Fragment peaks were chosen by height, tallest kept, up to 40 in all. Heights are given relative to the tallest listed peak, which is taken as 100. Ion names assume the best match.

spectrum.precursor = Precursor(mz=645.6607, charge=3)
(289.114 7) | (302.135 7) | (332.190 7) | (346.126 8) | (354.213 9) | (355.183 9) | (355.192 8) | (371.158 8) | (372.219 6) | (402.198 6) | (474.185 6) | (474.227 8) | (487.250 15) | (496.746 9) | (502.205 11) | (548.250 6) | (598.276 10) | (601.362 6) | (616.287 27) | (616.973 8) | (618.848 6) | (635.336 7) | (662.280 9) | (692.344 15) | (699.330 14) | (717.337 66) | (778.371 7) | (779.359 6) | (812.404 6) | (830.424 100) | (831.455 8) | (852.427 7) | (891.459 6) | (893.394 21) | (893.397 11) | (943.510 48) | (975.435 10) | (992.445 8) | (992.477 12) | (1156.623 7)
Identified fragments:
- internal-SSN, 289.114
- b3, 302.135
- internal-TED, 346.126
- y3-H2O, 354.213
- y3-NH3, 355.192
- b4-H2O, 371.158
- y3, 372.219
- internal-SSNI, 402.198
- internal-TEDQ, 474.185
- y4, 487.250
- b6-H2O, 598.276
- b6, 616.287
- y6-H2O, 699.330
- y6, 717.337
- b7, 779.359
- y7-H2O, 812.404
- y7, 830.424
- y15-NH3 2+, 852.427
- b8, 893.397
- y8, 943.510
- b9-NH3, 975.435
- b9, 992.477
- y10, 1156.623
Peptide call: DVSSNIYNVILTEDQPK 99%
Elemental formula: C84H135N21O31 | Calculated mass: 1933.9633 Da | Matched intensity: 73% | Order not fixed by the main ion series: D1-S3, S4-I6, T12-E13, Q15-K17

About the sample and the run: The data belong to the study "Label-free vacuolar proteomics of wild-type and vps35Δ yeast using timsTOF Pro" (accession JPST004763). Organism(s): Saccharomyces cerevisiae. The sample: strain: BY4741; material: isolated vacuoles; genotype: vps35 deletion; time: stationary phase. Enzyme used for proteolysis: trypsin. For these measurements the instrument was timsTOF Pro.